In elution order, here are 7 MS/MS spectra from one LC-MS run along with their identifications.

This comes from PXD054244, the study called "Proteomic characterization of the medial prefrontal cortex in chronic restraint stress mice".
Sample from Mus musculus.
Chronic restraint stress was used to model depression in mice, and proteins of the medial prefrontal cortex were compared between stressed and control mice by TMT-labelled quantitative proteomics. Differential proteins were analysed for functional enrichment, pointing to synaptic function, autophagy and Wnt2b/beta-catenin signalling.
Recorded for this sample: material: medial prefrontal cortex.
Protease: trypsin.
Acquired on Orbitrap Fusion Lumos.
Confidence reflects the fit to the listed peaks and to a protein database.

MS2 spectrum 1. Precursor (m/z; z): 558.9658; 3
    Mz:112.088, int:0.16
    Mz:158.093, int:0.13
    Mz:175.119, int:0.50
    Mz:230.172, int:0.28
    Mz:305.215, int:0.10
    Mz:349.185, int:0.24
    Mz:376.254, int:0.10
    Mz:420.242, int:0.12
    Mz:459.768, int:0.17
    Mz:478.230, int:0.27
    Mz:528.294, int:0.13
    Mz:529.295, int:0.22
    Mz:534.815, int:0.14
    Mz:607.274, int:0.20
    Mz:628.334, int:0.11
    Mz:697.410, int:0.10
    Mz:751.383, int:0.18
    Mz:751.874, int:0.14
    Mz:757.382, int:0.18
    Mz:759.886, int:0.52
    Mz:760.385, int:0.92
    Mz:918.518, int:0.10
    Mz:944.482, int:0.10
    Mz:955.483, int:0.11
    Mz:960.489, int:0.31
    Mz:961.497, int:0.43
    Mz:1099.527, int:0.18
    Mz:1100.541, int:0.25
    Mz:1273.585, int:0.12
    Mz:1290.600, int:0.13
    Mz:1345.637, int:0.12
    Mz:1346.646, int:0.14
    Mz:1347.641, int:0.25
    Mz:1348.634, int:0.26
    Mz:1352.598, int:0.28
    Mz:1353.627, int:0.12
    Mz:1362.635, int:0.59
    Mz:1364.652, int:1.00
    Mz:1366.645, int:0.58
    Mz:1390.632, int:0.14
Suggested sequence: [TMTpro]-DK[TMTpro]SEEESSR, probability 0.99
Modifications: a TMTpro tag on the N-terminus and a TMTpro tag on K2 | Calculated monoisotopic mass: 1673.8717 Da | Mass error: +2.3 ppm | Backbone bonds with an ion: 5 of 8
Ions assigned:
mz,ion
112.088,immonium R-NH3
158.093,y1-NH3
175.119,y1
305.215,cleaved tag
349.185,y3
420.242,b1
478.230,y4
534.815,b4²⁺
607.274,y5
628.334,y8²⁺

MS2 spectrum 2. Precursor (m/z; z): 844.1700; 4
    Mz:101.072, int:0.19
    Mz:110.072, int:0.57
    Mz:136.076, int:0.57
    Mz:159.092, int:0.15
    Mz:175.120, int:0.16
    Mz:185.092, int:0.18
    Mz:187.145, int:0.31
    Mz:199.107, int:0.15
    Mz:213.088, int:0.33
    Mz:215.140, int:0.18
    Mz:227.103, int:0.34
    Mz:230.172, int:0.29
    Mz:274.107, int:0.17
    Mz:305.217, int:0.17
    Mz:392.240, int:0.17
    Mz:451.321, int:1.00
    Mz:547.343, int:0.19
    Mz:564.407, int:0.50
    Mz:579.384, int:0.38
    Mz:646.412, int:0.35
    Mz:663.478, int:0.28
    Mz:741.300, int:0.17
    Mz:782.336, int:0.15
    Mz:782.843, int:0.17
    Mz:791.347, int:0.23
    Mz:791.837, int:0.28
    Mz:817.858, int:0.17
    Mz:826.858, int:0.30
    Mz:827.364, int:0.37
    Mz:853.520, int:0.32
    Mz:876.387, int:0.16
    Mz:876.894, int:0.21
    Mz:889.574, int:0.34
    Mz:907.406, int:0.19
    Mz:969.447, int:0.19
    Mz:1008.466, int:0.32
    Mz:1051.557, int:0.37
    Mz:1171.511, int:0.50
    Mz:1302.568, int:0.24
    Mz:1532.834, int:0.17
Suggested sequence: [TMTpro]-MDETGMVHC[Carbamidomethyl]DTAVGTPDYISPEVLK[TMTpro], probability 0.90
Modifications: a TMTpro tag on the N-terminus, carbamidomethylation on C9 and a TMTpro tag on K25 | Calculated monoisotopic mass: 3372.6537 Da | Mass error: -0.8 ppm | Backbone bonds with an ion: 8 of 24
Ions assigned:
mz,ion
110.072,immonium H
136.076,immonium Y
305.217,cleaved tag
451.321,y1
564.407,y2
663.478,y3
782.336,b11-H2O²⁺
782.843,b11-H2O²⁺ isotope
791.347,b11²⁺
817.858,b12-H2O²⁺
826.858,b12²⁺
827.364,b12²⁺ isotope
876.387,b13²⁺
876.894,b13²⁺ isotope
889.574,y5
969.447,b6

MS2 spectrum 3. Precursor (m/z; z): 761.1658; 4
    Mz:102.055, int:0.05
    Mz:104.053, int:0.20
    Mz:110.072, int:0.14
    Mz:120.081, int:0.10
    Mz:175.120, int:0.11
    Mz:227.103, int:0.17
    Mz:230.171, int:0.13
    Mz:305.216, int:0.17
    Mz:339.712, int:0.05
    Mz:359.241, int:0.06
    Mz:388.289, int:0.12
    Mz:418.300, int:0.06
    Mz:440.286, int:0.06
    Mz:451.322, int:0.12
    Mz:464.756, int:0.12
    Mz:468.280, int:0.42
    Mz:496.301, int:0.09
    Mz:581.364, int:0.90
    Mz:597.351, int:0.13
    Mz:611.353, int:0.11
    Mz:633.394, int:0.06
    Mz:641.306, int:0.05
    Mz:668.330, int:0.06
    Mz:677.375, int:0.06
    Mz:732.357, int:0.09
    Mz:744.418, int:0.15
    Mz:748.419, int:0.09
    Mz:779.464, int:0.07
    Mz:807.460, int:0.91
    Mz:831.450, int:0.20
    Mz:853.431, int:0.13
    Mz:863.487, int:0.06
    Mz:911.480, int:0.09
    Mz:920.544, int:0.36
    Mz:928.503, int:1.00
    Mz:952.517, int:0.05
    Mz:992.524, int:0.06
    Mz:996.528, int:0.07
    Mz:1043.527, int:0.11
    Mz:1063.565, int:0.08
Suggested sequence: [TMTpro]-YLPELMAEK[TMTpro]DSLDPSFTHALR, probability 0.99
Modifications: a TMTpro tag on the N-terminus and a TMTpro tag on K9 | Calculated monoisotopic mass: 3040.6189 Da | Mass error: +5.0 ppm | Backbone bonds with an ion: 12 of 20
Ions assigned:
mz,ion
102.055,immonium E
104.053,immonium M
110.072,immonium H
120.081,immonium F
175.120,y1
227.103,int(PE)
305.216,cleaved tag
359.241,y3
440.286,a1
464.756,y8²⁺
468.280,b1
496.301,y4
581.364,b2
597.351,y5
633.394,int(AEK[TMTpro])
641.306,int(PSFTHA)
744.418,y6
748.419,int(AEK[TMTpro]D)
779.464,a4
807.460,b4
831.450,y7
911.480,y8-NH3
920.544,b5
928.503,y8
1043.527,y9

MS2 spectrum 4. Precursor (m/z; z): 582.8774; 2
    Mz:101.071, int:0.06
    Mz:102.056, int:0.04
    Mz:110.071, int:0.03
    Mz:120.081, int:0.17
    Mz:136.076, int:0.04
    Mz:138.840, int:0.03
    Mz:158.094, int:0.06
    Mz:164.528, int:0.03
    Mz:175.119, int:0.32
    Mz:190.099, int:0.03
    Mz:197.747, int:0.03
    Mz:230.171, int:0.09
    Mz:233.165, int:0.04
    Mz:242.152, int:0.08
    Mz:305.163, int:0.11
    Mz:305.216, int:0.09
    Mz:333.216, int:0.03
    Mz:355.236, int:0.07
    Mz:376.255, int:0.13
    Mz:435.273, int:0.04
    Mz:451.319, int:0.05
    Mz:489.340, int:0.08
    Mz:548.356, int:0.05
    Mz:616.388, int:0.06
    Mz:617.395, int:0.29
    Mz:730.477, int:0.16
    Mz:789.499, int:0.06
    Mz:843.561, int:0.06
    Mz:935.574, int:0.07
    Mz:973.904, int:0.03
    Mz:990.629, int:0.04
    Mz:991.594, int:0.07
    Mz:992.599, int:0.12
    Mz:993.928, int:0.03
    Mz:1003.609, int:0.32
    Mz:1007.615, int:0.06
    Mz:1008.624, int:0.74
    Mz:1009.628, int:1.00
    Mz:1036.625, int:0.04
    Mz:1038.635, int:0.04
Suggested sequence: [TMTpro]-ALQLLFR, probability 0.99
Modifications: a TMTpro tag on the N-terminus | Calculated monoisotopic mass: 1163.7351 Da | Mass error: +4.4 ppm | Backbone bonds with an ion: 6 of 6
Ions assigned:
mz,ion
101.071,immonium Q
120.081,immonium F
158.094,y1-NH3
175.119,y1
305.163,y2-NH3
305.216,cleaved tag
355.236,int(LQL)
376.255,b1
435.273,y3
489.340,b2
548.356,y4
617.395,b3
730.477,b4
789.499,y6
843.561,b5
990.629,b6

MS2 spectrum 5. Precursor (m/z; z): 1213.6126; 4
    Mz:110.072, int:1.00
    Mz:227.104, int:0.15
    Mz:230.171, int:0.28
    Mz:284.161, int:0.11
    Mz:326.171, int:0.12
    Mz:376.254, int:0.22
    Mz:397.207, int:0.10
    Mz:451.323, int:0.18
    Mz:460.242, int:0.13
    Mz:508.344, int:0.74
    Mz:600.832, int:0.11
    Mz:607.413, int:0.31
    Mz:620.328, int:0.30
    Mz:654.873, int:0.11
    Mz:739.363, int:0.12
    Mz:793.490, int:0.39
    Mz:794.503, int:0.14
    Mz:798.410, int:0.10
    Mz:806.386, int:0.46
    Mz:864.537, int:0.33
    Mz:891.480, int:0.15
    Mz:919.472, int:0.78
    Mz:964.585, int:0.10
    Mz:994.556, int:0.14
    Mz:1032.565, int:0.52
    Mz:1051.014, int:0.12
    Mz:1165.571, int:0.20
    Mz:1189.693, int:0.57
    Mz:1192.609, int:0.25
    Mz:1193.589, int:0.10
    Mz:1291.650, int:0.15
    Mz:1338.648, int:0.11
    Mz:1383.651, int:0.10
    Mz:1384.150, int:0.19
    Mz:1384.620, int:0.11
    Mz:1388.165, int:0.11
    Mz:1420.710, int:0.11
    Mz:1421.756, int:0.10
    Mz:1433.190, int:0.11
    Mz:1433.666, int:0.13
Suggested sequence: [TMTpro]-AEDEGIIC[Carbamidomethyl]VEGMAGGAVHIDYNC[Carbamidomethyl]VPSVIYTHPEVAWVGK[TMTpro], probability 0.90
Modifications: a TMTpro tag on the N-terminus, carbamidomethylation on C8, carbamidomethylation on C23 and a TMTpro tag on K39 | Calculated monoisotopic mass: 4850.4003 Da | Mass error: +4.3 ppm | Backbone bonds with an ion: 17 of 38
Ions assigned:
mz,ion
110.072,immonium H
227.104,int(PE)
284.161,int(VPS)
326.171,int(PEV)
376.254,b1
451.323,y1
508.344,y2
607.413,y3
620.328,b3
654.873,y9-H2O²⁺
793.490,y4
806.386,b5
864.537,y5
891.480,a6
919.472,b6
1032.565,b7
1051.014,b18²⁺
1189.693,y8
1192.609,b8
1291.650,b9
1383.651,b23²⁺
1384.150,b23²⁺ isotope
1420.710,b10
1433.190,b24²⁺

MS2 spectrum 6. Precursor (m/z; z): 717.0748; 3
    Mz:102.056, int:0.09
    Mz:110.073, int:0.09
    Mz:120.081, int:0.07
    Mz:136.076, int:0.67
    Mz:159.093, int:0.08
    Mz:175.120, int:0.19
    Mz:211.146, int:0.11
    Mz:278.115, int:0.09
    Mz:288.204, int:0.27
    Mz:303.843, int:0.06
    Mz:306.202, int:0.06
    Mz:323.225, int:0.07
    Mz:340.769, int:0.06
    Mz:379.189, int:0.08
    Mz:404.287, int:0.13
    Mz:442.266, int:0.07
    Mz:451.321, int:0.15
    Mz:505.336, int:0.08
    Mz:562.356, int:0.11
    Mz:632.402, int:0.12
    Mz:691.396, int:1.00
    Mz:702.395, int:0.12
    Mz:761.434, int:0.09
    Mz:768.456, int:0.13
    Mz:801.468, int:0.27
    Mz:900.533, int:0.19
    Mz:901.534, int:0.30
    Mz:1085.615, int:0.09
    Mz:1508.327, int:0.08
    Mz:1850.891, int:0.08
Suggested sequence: [TMTpro]-VTGEPLYNAVVWLDLR, probability 0.99
Modifications: a TMTpro tag on the N-terminus | Calculated monoisotopic mass: 2148.1904 Da | Mass error: +5.7 ppm | Backbone bonds with an ion: 11 of 15
Ions assigned:
mz,ion
102.056,immonium E
136.076,immonium Y
159.093,immonium W
175.120,y1
211.146,int(PL)
278.115,int(YN)
288.204,y2
404.287,b1
505.336,b2
562.356,b3
691.396,b4
702.395,y5
801.468,y6
900.533,y7
901.534,b6
1085.615,y9

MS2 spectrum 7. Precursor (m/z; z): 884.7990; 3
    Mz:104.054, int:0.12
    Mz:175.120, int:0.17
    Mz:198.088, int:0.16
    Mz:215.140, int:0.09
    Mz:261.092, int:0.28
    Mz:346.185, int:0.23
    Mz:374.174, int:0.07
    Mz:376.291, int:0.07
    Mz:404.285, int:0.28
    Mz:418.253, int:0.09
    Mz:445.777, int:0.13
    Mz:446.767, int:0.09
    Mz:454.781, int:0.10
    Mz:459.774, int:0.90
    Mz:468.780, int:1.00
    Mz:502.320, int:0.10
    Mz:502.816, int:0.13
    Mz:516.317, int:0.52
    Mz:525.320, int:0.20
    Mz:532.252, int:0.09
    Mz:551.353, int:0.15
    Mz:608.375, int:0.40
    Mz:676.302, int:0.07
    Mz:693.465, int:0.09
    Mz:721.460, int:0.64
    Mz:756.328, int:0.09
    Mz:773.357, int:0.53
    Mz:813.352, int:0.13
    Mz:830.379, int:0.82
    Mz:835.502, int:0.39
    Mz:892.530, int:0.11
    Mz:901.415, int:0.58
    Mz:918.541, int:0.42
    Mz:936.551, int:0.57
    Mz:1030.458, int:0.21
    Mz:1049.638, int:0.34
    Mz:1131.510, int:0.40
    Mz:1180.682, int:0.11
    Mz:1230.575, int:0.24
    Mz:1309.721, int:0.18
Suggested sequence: [TMTpro]-VFGLNTLMEIVTEAGPGSGEGNR, probability 0.99
Modifications: a TMTpro tag on the N-terminus | Calculated monoisotopic mass: 2651.3550 Da | Mass error: +7.6 ppm | Backbone bonds with an ion: 19 of 22
Ions assigned:
mz,ion
104.054,immonium M
175.120,y1
215.140,int(TL)
261.092,int(ME)
346.185,y3
374.174,int(LME)
376.291,a1
404.285,b1
532.252,y5
551.353,b2
608.375,b3
676.302,y7
693.465,a4
721.460,b4
756.328,y8-NH3
773.357,y8
813.352,y9-NH3
830.379,y9
835.502,b5
901.415,y10
918.541,b6-H2O
936.551,b6
1030.458,y11
1049.638,b7
1131.510,y12
1180.682,b8
1230.575,y13
1309.721,b9